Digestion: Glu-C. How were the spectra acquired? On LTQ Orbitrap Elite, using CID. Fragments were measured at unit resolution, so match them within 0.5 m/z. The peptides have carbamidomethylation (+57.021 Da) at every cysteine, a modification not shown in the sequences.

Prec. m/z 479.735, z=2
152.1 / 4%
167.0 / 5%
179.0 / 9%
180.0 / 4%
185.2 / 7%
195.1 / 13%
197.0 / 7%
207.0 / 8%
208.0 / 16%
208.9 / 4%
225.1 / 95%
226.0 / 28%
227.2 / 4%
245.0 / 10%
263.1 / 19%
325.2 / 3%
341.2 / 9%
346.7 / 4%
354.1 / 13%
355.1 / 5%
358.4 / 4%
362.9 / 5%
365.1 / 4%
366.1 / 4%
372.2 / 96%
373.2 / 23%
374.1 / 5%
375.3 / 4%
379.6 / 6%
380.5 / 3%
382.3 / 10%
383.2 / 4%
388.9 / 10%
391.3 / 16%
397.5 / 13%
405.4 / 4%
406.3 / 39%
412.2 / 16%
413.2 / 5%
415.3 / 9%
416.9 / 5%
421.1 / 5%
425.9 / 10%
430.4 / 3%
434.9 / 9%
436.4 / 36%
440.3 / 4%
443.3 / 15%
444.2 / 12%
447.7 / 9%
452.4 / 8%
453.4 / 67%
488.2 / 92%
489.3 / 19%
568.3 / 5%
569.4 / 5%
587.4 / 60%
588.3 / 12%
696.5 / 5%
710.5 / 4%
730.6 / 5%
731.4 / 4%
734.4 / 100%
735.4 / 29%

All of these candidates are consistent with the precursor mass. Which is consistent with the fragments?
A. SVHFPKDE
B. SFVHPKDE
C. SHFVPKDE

C, which is SHFVPKDE. Counting the matched b and y ions gives 8 for A, 9 for B and 12 for C.

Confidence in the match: 0.99
Identified fragments:
734.4,y6
372.2,b3
225.1,b2
488.2,y4
587.4,y5
406.3,b7^2
436.4,y7^2
735.4,y6 M+1
489.3,y4 M+1
263.1,y2
391.3,y3
354.1,b3-H2O
588.3,y5 M+1
245.0,y2-H2O
207.0,b2-H2O
197.0,a2
696.5,b6
568.3,b5
569.4,y5-H2O